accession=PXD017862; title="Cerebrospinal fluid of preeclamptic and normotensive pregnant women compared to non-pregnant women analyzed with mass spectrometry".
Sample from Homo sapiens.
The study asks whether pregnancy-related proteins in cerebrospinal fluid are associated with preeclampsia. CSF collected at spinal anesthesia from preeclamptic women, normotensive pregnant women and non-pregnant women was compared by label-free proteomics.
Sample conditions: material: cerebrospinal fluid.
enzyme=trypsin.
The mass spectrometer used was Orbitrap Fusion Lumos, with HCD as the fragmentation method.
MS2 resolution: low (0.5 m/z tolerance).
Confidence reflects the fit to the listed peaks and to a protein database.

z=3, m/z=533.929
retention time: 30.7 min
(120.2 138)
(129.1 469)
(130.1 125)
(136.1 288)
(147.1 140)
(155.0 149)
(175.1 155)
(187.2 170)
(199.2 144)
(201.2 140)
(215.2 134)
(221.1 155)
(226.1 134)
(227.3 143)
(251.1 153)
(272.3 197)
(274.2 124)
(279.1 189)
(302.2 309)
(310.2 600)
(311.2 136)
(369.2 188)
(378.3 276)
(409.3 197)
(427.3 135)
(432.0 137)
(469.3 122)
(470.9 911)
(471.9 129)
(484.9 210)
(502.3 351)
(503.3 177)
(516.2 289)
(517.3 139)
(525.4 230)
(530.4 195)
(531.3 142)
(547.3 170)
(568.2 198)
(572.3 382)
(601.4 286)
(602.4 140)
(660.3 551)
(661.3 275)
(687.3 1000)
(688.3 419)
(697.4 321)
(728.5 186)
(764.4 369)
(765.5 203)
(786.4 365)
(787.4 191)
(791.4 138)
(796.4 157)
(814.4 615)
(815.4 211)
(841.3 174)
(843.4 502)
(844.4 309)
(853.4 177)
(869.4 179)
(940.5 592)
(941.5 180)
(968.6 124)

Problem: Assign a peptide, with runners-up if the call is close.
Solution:
1. LDKACEPGVDYVYK (confidence 0.99)

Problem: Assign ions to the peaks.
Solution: 129.1: y1-H2O+ | 136.1: Imm-Y | 147.1: y1+ | 201.2: a2+ | 310.2: y2+ | 409.3: y3+ | 470.9: y8++ | 572.3: y4+ | 660.3: b6+ | 661.3: b6+ isotope | 687.3: y5+ | 688.3: y5+ isotope | 786.4: y6+ | 787.4: y6+ isotope | 796.4: b8-H2O+ | 814.4: b8+ | 815.4: b8+ isotope | 843.4: y7+ | 844.4: y7+ isotope | 940.5: y8+ | 941.5: y8+ isotope

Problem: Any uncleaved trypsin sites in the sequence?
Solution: Yes; the enzyme missed 1, after K3.

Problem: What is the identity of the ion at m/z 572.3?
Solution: m/z 572.3 is due to y4+, that is, the last 4 residues (YVYK), charge 1+.

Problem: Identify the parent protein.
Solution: Complement C3 (C3, P01024), residues 1533 to 1546; the same sequence is also encoded elsewhere (other genes: 1).